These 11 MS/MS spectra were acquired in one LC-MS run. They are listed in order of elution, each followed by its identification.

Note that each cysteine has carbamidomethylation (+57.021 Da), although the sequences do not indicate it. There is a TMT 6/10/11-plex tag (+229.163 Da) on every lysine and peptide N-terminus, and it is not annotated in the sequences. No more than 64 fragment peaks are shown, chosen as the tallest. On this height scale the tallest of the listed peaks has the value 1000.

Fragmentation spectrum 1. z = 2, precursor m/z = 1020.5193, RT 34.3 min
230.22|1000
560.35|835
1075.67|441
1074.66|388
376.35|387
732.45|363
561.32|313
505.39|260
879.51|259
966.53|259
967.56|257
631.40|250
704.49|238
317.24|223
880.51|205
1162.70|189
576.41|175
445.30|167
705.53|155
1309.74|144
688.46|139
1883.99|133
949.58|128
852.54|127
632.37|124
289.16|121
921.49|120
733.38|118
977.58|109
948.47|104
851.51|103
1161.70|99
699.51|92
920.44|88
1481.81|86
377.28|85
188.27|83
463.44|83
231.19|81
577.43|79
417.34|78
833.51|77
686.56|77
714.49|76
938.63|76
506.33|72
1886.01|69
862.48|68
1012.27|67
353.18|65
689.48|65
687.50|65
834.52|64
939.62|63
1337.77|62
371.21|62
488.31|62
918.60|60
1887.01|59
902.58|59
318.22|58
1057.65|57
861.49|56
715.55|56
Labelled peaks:
mz,ion
376.35,y1 +K
505.39,y2 +E
576.41,y3 +A
704.49,y4 +Q
833.51,y5 +E
920.44,y6 +S
977.58,y7 +G
1074.66,y8 +P
1161.70,y9 +S
317.24,b1 +S
445.30,b2 +Q
560.35,b3 +D
631.40,b4 +A
732.45,b5 +T
879.51,b6 +F
966.53,b7 +S
488.31,y2-NH3
686.56,y4-H2O
902.58,y6-H2O
1057.65,y8-NH3
714.49,b5-H2O
861.49,b6-H2O
862.48,b6-NH3
948.47,b7-H2O
949.58,b7-NH3
289.16,a1
417.34,a2
851.51,a6
938.63,a7
377.28,y1 isotope
506.33,y2 isotope
561.32,b3 isotope
577.43,y3 isotope
632.37,b4 isotope
733.38,b5 isotope
Best match: SQDATFSPGSEQAEK
Assignment confidence: 99%
Chemical formula: C81[13C]8H140N20[15N]2O32
From protein: Zinc finger C3HC-type protein 1 (ZC3HC1, Q86WB0)
Taxon: Homo sapiens
Neutral mass: 2039.024 Da

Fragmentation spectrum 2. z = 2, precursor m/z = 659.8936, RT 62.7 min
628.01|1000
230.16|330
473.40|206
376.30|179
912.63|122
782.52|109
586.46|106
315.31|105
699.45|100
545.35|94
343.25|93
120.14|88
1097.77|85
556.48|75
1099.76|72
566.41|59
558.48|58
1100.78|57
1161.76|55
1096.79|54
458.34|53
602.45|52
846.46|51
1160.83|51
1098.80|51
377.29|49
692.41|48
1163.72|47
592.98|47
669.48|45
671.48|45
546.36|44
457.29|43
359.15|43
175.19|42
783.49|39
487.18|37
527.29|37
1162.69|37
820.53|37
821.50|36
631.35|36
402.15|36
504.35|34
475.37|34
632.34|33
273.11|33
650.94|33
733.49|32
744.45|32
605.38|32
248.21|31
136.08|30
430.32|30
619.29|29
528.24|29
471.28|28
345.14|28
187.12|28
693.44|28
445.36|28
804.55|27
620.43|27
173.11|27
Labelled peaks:
mz,ion
175.19,y1 +R
402.15,y3 +RA
586.46,y5 +LA
699.45,y6 +L
359.15,b1 +E
733.49,b4 +NFL
602.45,b3-H2O
445.36,a2
473.40,y4 or b2
120.14,imm F
Best match: ENFLLARAR
Assignment confidence: 85%
Chemical formula: C56[13C]4H100N17[15N]O15
From protein: Transient receptor potential cation channel subfamily M member 4 (TRPM4, Q8TD43)
Taxon: Homo sapiens
Neutral mass: 1317.773 Da

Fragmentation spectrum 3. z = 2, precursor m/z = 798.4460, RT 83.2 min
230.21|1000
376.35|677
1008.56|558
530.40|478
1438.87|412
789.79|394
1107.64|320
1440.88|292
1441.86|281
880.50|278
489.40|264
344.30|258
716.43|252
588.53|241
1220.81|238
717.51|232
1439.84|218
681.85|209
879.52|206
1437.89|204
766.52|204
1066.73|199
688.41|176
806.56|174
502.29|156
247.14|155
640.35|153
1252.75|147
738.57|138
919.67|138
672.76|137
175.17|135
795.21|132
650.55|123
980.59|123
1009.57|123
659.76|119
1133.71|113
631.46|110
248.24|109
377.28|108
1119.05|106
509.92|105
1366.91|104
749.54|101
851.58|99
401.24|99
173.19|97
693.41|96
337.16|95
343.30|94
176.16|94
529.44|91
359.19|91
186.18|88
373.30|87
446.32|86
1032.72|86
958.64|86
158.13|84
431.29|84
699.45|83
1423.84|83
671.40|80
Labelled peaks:
mz,ion
376.35,y1 +K
489.40,y2 +L
588.53,y3 +V
880.50,y5 +YE
1066.73,y6 +W
1252.75,y8 +GE
344.30,b1 +N
401.24,b2 +G
530.40,b3 +E
716.43,b4 +W
879.52,b5 +Y
1008.56,b6 +E
1107.64,b7 +V
1220.81,b8 +L
699.45,b4-NH3
373.30,a2
502.29,a3
688.41,a4
980.59,a6
789.79,p-H2O^2
377.28,y1 isotope
1009.57,b6 isotope
Best match: NGEWYEVLK
Assignment confidence: 99%
Chemical formula: C69[13C]8H116N14[15N]2O20
From protein: HEAT repeat-containing protein 1 (HEATR1, Q9H583)
Taxon: Homo sapiens
Neutral mass: 1594.877 Da

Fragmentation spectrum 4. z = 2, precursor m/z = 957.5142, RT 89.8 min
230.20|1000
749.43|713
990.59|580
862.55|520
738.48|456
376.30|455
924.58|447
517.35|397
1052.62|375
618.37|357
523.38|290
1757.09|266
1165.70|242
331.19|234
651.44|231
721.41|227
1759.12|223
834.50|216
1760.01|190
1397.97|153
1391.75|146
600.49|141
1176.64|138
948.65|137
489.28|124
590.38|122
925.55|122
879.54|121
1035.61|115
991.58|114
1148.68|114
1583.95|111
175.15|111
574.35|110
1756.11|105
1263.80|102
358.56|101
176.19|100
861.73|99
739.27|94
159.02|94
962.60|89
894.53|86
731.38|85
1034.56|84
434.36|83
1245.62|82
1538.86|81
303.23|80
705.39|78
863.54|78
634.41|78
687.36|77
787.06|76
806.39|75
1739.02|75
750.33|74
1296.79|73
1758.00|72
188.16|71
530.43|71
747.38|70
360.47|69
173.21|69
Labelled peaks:
mz,ion
376.30,y1 +K
523.38,y2 +F
651.44,y3 +Q
738.48,y4 +S
924.58,y5 +W
1052.62,y6 +Q
1165.70,y7 +I
1296.79,y8 +M
1397.97,y9 +T
1583.95,y11 +GE
331.19,b1 +T
517.35,b3 +GE
618.37,b4 +T
749.43,b5 +M
862.55,b6 +I
990.59,b7 +Q
1176.64,b8 +W
1263.80,b9 +S
1391.75,b10 +Q
1538.86,b11 +F
634.41,y3-NH3
1034.56,y6-H2O
1035.61,y6-NH3
574.35,y7-H2O^2
600.49,b4-H2O
731.38,b5-H2O
1245.62,b9-H2O
303.23,a1
360.47,a2
489.28,a3
590.38,a4
834.50,a6
962.60,a7
721.41,a5 or y4-NH3
1148.68,y7-NH3 or a8
948.65,p-H2O^2
159.02,imm W
750.33,b5 isotope
863.54,b6 isotope
925.55,y5 isotope
991.58,b7 isotope
Best match: TGETMIQWSQFK
Assignment confidence: 99%
Chemical formula: C81[13C]8H138N18[15N]2O24S
From protein: Serine/threonine-protein phosphatase 4 regulatory subunit 2 (PPP4R2, Q9NY27)
Taxon: Homo sapiens
Neutral mass: 1913.014 Da

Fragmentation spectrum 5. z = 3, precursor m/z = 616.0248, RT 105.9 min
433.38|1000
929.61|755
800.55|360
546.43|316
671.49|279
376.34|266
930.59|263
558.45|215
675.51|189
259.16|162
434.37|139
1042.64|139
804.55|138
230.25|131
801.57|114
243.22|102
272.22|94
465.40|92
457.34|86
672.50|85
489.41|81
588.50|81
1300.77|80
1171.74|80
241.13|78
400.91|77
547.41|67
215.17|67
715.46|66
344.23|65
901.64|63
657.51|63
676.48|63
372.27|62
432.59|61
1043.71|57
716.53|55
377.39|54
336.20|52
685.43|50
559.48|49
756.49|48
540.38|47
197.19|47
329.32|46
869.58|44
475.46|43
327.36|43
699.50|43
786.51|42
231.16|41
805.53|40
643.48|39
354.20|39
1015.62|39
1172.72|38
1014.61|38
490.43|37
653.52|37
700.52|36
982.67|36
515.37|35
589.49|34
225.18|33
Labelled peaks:
mz,ion
376.34,y1 +K
433.38,y2 +G
546.43,y3 +L
675.51,y4 +E
804.55,y5 +E
588.50,y8^2 +EEL
329.32,b1 +V
457.34,b2 +Q
558.45,b3 +T
671.49,b4 +L
800.55,b5 +E
929.61,b6 +E
465.40,b6^2
1042.64,b7 +L
1171.74,b8 +E
1300.77,b9 +E
657.51,y4-H2O
786.51,y5-H2O
540.38,b3-H2O
653.52,b4-H2O
643.48,a4
377.39,y1 isotope
434.37,y2 isotope
547.41,y3 isotope
559.48,b3 isotope
672.50,b4 isotope
676.48,y4 isotope
801.57,b5 isotope
805.53,y5 isotope
930.59,b6 isotope
1043.71,b7 isotope
1172.72,b8 isotope
Best match: VQTLEELEELGK
Assignment confidence: 99%
Chemical formula: C76[13C]8H142N16[15N]2O27
Neutral mass: 1845.053 Da

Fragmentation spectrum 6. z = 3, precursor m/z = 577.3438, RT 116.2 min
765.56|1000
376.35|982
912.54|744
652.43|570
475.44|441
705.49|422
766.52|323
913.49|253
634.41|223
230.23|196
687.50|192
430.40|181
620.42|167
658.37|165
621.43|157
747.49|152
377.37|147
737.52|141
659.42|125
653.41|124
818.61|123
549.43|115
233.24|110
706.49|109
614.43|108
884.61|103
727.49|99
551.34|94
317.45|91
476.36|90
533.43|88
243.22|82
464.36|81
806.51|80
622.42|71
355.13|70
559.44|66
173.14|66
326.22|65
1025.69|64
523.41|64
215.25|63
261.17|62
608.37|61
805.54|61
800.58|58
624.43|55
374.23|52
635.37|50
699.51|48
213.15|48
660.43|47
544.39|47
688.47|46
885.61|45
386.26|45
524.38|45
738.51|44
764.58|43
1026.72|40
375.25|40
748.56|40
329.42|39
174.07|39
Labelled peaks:
mz,ion
376.35,y1 +K
475.44,y2 +V
705.49,y4 +ET
818.61,y5 +L
464.36,b2 +SF
551.34,b3 +S
652.43,b4 +T
765.56,b5 +L
912.54,b6 +F
1025.69,b7 +L
559.44,y3-NH3
687.50,y4-H2O
800.58,y5-H2O
533.43,b3-H2O
747.49,b5-H2O
523.41,a3
624.43,a4
377.37,y1 isotope
476.36,y2 isotope
653.41,b4 isotope
706.49,y4 isotope
748.56,b5-H2O isotope
766.52,b5 isotope
913.49,b6 isotope
1026.72,b7 isotope
Best match: SFSTLFLETVK
Assignment confidence: 99%
Chemical formula: C76[13C]8H134N14[15N]2O22
From protein: Centromere protein C (CENPC, Q03188)
Taxon: Homo sapiens
Neutral mass: 1729.010 Da

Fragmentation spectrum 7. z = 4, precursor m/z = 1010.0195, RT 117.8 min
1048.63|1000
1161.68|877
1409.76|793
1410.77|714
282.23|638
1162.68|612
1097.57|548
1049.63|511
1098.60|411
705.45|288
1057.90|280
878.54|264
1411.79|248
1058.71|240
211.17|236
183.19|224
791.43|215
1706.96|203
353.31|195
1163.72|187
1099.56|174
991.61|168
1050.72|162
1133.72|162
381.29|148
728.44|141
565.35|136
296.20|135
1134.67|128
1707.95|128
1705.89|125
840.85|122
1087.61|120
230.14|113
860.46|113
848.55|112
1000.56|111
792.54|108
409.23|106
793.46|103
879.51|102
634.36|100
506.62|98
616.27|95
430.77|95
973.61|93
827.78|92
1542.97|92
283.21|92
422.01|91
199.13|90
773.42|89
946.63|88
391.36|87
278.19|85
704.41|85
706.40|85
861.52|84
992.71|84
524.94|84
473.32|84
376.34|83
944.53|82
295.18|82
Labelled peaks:
mz,ion
565.35,y5
728.44,y6 +Y
1000.56,y9 +GSQ
1097.57,y10 +P
1409.76,y14
705.45,y14^2
1705.89,y18
1057.90,y22^2
473.32,b2 +EN
704.41,b5 +SGS
791.43,b6 +S
878.54,b7 +S
991.61,b8 +I
1048.63,b9 +G
1161.68,b10 +I
773.42,b6-H2O
860.46,b7-H2O
973.61,b8-H2O
1133.72,a10
792.54,b6 isotope
879.51,b7 isotope
992.71,b8 isotope
1049.63,b9 isotope
1098.60,y10 isotope
1162.68,b10 isotope
1410.77,y14 isotope
Best match: ENSGSSSIGIPIAVPTPSPPTIGPAAPGSAPGSQYGTMTR
Assignment confidence: 90%
Chemical formula: C172[13C]4H283N46[15N]O59S
From protein: Isoform 3 of Abl interactor 1 (ABI1, Q8IZP0-3)
Taxon: Homo sapiens
Neutral mass: 4036.049 Da

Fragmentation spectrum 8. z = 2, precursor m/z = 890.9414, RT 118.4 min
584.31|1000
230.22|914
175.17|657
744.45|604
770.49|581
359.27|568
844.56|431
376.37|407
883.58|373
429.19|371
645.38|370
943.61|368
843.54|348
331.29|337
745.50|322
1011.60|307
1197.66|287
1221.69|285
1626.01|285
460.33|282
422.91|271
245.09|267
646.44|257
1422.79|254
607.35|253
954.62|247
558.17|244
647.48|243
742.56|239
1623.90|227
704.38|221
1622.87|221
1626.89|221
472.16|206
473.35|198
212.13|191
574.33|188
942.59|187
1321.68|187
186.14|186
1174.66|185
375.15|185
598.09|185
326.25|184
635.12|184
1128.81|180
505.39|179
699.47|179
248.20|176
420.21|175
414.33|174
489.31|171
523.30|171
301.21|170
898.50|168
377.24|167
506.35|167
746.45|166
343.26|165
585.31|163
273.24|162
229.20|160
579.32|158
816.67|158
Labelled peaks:
mz,ion
175.17,y1 +R
584.31,y4 +FFD
699.47,y5 +D
414.33,y6^2 +Q
898.50,y7 +A
1011.60,y8 +L
1174.66,y9 +Y
1321.68,y10 +F
1422.79,y11 +T
359.27,b1 +E
460.33,b2 +T
607.35,b3 +F
770.49,b4 +Y
883.58,b5 +L
954.62,b6 +A
1197.66,b8 +QD
273.24,y2-NH3
420.21,y3-NH3
331.29,a1
579.32,a3
585.31,y4 isotope
Best match: ETFYLAQDFFDR
Assignment confidence: 99%
Chemical formula: C81[13C]4H118N17[15N]O24
Neutral mass: 1779.868 Da

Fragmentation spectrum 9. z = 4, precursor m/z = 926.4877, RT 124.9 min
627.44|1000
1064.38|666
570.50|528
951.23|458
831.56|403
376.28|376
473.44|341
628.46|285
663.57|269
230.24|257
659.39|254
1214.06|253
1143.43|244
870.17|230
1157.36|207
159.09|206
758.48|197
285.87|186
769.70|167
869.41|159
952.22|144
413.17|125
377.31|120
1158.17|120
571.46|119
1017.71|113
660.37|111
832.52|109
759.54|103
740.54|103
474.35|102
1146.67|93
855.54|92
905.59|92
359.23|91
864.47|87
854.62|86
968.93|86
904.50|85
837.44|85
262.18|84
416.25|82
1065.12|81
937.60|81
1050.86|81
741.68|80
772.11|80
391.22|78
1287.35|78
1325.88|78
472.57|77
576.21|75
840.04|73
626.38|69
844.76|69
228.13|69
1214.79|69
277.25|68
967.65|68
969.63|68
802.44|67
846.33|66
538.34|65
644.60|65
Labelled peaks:
mz,ion
376.28,y1 +K
473.44,y2 +P
570.50,y3 +P
285.87,y3^2
627.44,y4 +G
740.54,y5 +L
854.62,y6 +N
359.23,b1 +E
416.25,b2 +G
659.39,b4 +QD
758.48,b5 +V
855.54,b6 +P
1325.88,b8 +LK
663.57,b8^2
769.70,b10^2 +PD
951.23,b13^2 +AEY
1064.38,b15^2 +PE
1157.36,b16^2 +W
1214.06,b17^2 +L
1287.35,b18^2 +F
159.09,imm W
377.31,y1 isotope
474.35,y2 isotope
571.46,y3 isotope
628.46,y4 isotope
660.37,b4 isotope
759.54,b5 isotope
Best match: EGQDVPLKPDAEYPEWLFEM(ox)NLGPPK
Assignment confidence: 99%
Chemical formula: C162[13C]12H263N34[15N]3O49S
From protein: Large ribosomal subunit protein mL54 (MRPL54, Q6P161)
Taxon: Homo sapiens
Neutral mass: 3701.922 Da

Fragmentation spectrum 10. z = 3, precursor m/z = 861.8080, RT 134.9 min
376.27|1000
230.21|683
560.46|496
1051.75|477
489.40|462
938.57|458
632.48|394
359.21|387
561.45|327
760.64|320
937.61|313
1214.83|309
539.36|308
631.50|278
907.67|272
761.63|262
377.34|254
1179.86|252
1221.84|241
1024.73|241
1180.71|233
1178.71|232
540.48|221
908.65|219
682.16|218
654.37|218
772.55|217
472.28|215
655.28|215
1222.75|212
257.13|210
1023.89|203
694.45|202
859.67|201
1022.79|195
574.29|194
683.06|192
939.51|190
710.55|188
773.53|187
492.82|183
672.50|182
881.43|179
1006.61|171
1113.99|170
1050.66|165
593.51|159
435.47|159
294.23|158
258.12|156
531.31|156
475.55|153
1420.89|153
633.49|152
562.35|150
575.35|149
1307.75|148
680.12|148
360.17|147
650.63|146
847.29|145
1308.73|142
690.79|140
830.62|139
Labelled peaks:
mz,ion
376.27,y1 +K
489.40,y2 +I
560.46,y3 +A
631.50,y4 +A
760.64,y5 +E
907.67,y6 +F
593.51,b3 +VTY
937.61,b7
1050.66,b8 +L
1178.71,b9 +Q
710.55,b11^2 +QL
694.45,y10-H2O^2
632.48,b4-H2O
377.34,y1 isotope
633.49,b4-H2O isotope
Best match: VTYGTEGLQQLQEFEAAIK
Assignment confidence: 99%
Chemical formula: C111[13C]8H189N25[15N]2O36
From protein: A-kinase anchor protein 9 (AKAP9, Q99996)
Taxon: Homo sapiens
Neutral mass: 2582.402 Da

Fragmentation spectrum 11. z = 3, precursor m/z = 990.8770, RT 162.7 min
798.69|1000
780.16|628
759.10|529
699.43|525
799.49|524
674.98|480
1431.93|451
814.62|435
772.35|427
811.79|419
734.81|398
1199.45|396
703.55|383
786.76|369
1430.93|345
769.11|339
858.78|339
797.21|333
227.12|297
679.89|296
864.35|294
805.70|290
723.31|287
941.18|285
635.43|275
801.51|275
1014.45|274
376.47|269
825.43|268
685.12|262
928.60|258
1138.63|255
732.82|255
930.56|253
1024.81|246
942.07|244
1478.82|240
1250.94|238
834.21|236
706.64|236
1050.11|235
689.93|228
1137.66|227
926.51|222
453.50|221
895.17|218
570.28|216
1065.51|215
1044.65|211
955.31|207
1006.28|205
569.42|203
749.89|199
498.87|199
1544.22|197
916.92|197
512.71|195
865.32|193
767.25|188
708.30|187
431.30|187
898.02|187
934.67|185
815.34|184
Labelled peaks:
mz,ion
767.25,y6
864.35,y7 +P
798.69,b6
1137.66,b9 +PEL
569.42,b9^2
699.43,b5 or y12^2
799.49,b6 isotope
865.32,y7 isotope
Best match: SLGPDVPELIILPVYSALPSEM(ox)QTR
Assignment confidence: 90%
Chemical formula: C131[13C]4H221N30[15N]O41S
From protein: ATP-dependent RNA helicase DHX8 (DHX8, Q14562)
Taxon: Homo sapiens
Neutral mass: 2969.609 Da

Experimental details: Biological source: Homo sapiens. Digest: trypsin. MS instrument: Orbitrap Fusion | fragmentation: HCD. Fragments were measured at unit resolution, so match them within 0.5 m/z.